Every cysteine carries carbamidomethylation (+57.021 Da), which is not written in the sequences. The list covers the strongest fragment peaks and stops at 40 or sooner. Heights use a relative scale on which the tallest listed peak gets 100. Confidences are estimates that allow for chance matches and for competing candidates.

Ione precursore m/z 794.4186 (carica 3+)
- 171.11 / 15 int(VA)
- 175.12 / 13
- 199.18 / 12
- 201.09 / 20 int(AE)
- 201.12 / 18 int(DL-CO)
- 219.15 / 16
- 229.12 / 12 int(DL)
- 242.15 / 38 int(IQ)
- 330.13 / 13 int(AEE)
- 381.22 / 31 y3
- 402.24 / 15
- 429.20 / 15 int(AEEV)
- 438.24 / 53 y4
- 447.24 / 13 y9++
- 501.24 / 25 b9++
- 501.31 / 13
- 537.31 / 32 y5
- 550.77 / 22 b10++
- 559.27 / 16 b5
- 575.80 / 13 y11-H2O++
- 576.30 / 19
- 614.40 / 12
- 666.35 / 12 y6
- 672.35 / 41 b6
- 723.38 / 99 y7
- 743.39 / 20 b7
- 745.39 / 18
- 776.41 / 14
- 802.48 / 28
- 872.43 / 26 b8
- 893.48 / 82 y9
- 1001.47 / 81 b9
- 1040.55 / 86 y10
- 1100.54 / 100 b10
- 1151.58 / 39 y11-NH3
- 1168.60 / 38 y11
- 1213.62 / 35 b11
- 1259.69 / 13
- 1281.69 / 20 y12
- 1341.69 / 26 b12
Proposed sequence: KSDDLIAEEVIQFVAGEVGPHK, very high
Mods: none
Elemental formula: C106H169N27O35
Calculated mass: 2380.2274 Da
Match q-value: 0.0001
Protein match: Luciferin 4-monooxygenase (TRIADDRAFT_56199, B3RXG4)
Protein positions: 437-458
Residues the ladder does not order: K1-L5, V14-A15, P20-K22

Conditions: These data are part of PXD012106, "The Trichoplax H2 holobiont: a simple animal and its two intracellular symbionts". Sampled organism(s): Trichoplax sp. H2. Recorded for this sample: material: whole animals. For digestion, trypsin was used. Precursors were fragmented using HCD; instrument: Q Exactive.